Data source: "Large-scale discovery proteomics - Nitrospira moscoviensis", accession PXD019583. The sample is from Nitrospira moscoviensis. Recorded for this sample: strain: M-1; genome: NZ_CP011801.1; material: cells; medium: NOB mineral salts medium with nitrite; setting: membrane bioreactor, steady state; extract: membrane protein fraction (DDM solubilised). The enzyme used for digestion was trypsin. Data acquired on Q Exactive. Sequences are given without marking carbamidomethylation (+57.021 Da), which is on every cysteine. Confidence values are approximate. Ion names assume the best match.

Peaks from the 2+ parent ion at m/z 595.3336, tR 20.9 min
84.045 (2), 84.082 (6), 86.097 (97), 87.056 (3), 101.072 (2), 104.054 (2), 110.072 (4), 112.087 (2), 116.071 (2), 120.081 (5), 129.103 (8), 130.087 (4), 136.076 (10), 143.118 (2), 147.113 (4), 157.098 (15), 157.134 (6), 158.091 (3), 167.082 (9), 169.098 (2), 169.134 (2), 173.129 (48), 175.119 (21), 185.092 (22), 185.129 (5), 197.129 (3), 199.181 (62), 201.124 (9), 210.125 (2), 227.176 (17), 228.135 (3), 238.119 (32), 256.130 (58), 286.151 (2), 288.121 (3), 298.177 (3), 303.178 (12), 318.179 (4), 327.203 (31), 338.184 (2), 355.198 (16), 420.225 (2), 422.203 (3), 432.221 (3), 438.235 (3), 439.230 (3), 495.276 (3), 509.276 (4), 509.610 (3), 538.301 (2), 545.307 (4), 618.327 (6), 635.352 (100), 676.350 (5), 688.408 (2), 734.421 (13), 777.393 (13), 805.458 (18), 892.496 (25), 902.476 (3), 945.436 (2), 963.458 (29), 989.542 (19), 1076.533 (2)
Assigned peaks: Imm-L/I = 86.097; Imm-R-NH3 = 112.087; Imm-Y = 136.076; PS-CO internal = 157.098; y1-NH3 = 158.091; PS-H2O internal = 167.082; VP-CO internal = 169.134; a2 = 173.129; y1 = 175.119; PS internal = 185.092; VP internal = 197.129; b2 = 201.124; PSA-H2O internal = 238.119; PSA internal = 256.130; b3 = 298.177; y5 2+ = 318.179; y2 = 338.184; PSAV internal = 355.198; y3-NH3 = 422.203; b5-H2O = 438.235; y3 = 439.230; y9 2+ = 495.276; y4 = 538.301; y5-NH3 = 618.327; y5 = 635.352; y6 = 734.421; y7 = 805.458; y8 = 892.496; y9 = 989.542
Assignment: SLPSAVPVTYR (prob. 99%)
Mods: none; Elemental formula: C54H88N14O16; Monoisotopic mass: 1188.6503 Da; Backbone bonds with an ion: 9 of 10; From protein: Putative Outer membrane efflux protein (NITMOv2_4293, A0A0K2GI97); Location: 479-489; Species: Nitrospira moscoviensis; Neutral mass: 1188.653 Da; Residues the ladder does not order: S1-L2